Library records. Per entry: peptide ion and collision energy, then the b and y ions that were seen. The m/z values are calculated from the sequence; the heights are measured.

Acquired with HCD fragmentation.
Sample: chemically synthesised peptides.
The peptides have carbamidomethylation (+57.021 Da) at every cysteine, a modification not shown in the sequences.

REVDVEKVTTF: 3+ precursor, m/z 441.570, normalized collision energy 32
```
166.086   1000 y1
267.134   79 y2
286.151   124 b2
385.219   234 b3
478.264   117 b8++
500.246   948 b4
599.315   304 b5
724.388   53 y6
728.357   538 b6
856.452   118 b7
```

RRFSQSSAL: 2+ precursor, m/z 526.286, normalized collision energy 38
```
132.102   909 y1
203.139   739 y2
274.159   139 b4++
290.171   43 y3
313.210   133 b2
338.188   237 b5++
377.203   35 y4
381.704   392 b6++
425.220   1000 b7++
460.278   43 b3
460.738   689 b8++
547.310   230 b4
675.369   98 b5
762.401   96 b6
849.433   58 b7
895.463   70 y8
920.470   51 b8
```

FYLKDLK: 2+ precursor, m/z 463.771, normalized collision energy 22
```
147.113   87 y1
260.197   1000 y2
308.705   10 y5++
311.139   182 b2
375.224   31 y3
390.237   75 y6++
424.223   40 b3
503.319   85 y4
552.318   42 b4
616.403   414 y5
667.345   845 b5
779.466   91 y6
780.429   51 b6
```

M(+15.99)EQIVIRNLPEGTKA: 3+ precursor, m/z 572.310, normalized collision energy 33
```
218.150   464 y2
277.085   434 b2
301.661   223 y6++
319.198   80 y3
376.219   325 y4
405.144   528 b3
493.275   192 y9++
500.766   204 b8++
505.262   126 y5
518.228   166 b4
549.817   441 y10++
557.308   114 b9++
599.351   923 y11++
602.314   1000 y6
617.296   45 b5
655.893   937 y12++
715.398   44 y7
719.922   949 y13++
784.444   293 y14++
829.441   53 y8
886.482   35 b7
985.543   50 y9
1000.524   60 b8
1113.609   107 b9
1197.695   50 y11
```

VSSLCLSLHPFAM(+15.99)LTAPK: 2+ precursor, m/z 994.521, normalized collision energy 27
```
147.113   52 y1
244.166   911 y2
315.203   267 y3
416.250   94 y4
730.357   73 b13++
747.371   65 b7
894.475   66 y8
901.471   167 y16++
944.987   85 y17++
991.528   1000 y9
997.514   637 b9
1128.587   542 y10
1241.635   168 b11
1241.671   168 y11
1328.703   280 y12
1441.787   77 y13
1744.876   305 b16
```

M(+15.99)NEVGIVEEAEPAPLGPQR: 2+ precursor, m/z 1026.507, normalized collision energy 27
```
175.119   30 y1
262.086   328 b2
391.128   468 b3
400.230   67 y3
457.252   192 y4
490.197   293 b4
547.218   171 b5
570.336   19 y5
660.302   216 b6
667.389   409 y6
738.426   36 y7
759.371   123 b7
831.446   10 y16++
835.478   1000 y8
888.413   53 b8
964.521   277 y9
1017.456   59 b9
1035.558   296 y10
1088.493   70 b10
1164.601   240 y11
1217.535   103 b11
1293.643   505 y12
1314.588   12 b12
1385.625   38 b13
1392.712   648 y13
1505.796   91 y14
1562.817   457 y15
1595.762   17 b15
1652.784   9 b16
1661.886   126 y16
1790.928   15 y17
```